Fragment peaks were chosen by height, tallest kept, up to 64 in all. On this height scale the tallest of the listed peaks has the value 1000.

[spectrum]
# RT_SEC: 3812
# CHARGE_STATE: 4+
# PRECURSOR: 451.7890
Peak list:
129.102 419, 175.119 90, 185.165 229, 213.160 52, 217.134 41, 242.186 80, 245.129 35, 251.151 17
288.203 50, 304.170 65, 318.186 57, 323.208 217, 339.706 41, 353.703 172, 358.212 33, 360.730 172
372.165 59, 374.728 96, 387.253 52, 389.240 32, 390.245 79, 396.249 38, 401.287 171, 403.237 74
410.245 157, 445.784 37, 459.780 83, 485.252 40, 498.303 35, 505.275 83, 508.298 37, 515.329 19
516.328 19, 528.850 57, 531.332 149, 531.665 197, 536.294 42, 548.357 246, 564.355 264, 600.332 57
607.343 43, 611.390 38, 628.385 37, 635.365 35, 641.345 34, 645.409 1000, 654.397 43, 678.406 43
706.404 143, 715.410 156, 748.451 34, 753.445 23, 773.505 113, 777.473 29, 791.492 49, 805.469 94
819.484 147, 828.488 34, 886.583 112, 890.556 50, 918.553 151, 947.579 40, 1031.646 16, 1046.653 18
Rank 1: LVERLHAVLKPFLLR
Probability: 99%
Formula: C86H146N24O18
Share of listed intensity explained: 65%
Bond coverage: 13 of 14
Observed mass: 1803.127 Da
Peak identities:
- 645.409: y(5)
- 564.355: y(14)^3
- 548.357: y(4)
- 185.165: a(2)
- 323.208: y(5)^2
- 531.665: y(13)^3+i
- 401.287: y(3)
- 410.245: b(7)^2
- 918.553: b(8)
- 531.332: y(13)^3
- 819.484: b(7)
- 773.505: y(6)
- 886.583: y(7)
- 374.728: b(6)^2
- 175.119: y(1)
- 459.780: b(8)^2
- 242.186: int(LK)
- 528.850: y(9)^2
- 387.253: y(6)^2
- 213.160: b(2)
- 288.203: y(2)
- 890.556: a(8)
- 791.492: a(7)
- 536.294: int(ERLH)
- 217.134: int(PF-CO)
- 611.390: b(5)
- 628.385: y(5)-NH3
- 498.303: b(4)
- 245.129: int(PF)
- 748.451: b(6)
- 358.212: int(PFL)
- 516.328: b(9)^2
- 251.151: int(LH)
- 1031.646: b(9)

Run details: The sample under study is from Homo sapiens. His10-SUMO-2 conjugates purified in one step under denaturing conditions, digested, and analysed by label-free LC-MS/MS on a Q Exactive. The sample: strain: U2OS; treatment: hydroxyurea; time: 24 h; extract: His10-SUMO-2 conjugate purification (denaturing). Cleaved with trypsin. How were the ions fragmented? By HCD.